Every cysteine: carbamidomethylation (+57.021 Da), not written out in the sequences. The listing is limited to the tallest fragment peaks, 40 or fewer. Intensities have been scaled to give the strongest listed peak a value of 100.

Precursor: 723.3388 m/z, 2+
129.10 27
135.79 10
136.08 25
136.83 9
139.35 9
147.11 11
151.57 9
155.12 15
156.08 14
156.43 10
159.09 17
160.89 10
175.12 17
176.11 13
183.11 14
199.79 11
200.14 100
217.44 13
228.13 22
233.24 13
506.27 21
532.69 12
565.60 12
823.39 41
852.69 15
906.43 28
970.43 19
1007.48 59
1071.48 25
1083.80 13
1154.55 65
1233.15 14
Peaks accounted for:
175.12	y1
200.14	a2
228.13	b2
506.27	y4
823.39	y7
906.43	y8-CH4SO
970.43	y8
1007.48	y9-CH4SO
1071.48	y9
1154.55	y10-CH4SO
ID: NLFTM(ox)TSESMIR
Probability correct: 0.99
Molecular formula: C60H100N16O21S2 | Precursor mass error: -4.1 ppm | Share of listed intensity explained: 57% | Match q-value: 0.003 | Organism: Flavobacterium johnsoniae | Precursor neutral mass: 1444.663 Da | Stretches of unproven order: N1-L2, T6-E8, S9-I11

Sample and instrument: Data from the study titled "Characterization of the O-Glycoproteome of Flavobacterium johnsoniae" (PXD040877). Source species: Flavobacterium johnsoniae UW101. Conditions of this sample: strain: UW101; extract: SDS-PAGE gel bands, trypsin digest. Digest: trypsin. Analysis was carried out on Orbitrap Fusion Lumos.